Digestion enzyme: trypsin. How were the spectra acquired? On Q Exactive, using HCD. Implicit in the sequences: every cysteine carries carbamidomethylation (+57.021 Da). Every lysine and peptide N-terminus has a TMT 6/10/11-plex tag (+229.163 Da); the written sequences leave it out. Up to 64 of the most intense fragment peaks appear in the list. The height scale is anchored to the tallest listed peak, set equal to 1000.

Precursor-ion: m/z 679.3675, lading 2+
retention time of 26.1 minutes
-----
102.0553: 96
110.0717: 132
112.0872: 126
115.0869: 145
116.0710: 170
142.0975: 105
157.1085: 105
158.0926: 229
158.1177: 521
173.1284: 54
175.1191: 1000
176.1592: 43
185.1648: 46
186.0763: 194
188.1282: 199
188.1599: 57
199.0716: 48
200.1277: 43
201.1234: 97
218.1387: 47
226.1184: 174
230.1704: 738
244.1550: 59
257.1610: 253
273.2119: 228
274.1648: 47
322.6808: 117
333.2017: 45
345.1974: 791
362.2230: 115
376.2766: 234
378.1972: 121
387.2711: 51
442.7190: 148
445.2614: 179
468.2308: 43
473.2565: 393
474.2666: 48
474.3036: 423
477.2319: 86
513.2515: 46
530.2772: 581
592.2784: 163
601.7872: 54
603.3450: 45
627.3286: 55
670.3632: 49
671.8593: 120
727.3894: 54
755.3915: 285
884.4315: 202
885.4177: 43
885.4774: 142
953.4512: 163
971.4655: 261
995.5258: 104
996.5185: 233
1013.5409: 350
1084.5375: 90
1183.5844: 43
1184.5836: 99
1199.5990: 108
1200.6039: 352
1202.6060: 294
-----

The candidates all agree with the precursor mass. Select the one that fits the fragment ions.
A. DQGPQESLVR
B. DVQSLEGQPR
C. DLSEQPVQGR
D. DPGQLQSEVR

A, i.e. DQGPQESLVR. Tally of matched b and y ions: 14 for A, 3 for B, 3 for C and 5 for D.

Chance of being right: 99%
Identified fragments: E immonium (102.0553), R-17 immonium (112.0872), y1-18 (157.1085), y1-17 (158.0926), SL-28 internal (173.1284), y1 (175.1191), SL internal (201.1234), PQ internal (226.1184), intact tag (230.1704), y2-17 (257.1610), b1 (345.1974), y3 (387.2711), a2 (445.2614), b2 (473.2565), y4 (474.3036), b3-17 (513.2515), b3 (530.2772), y5 (603.3450), b4 (627.3286), prec-18^2 (670.3632), a5 (727.3894), b5 (755.3915), b6 (884.4315), y8 (885.4774), b7-18 (953.4512), b7 (971.4655), y9-18 (995.5258), y9-17 (996.5185), y9 (1013.5409), b8 (1084.5375)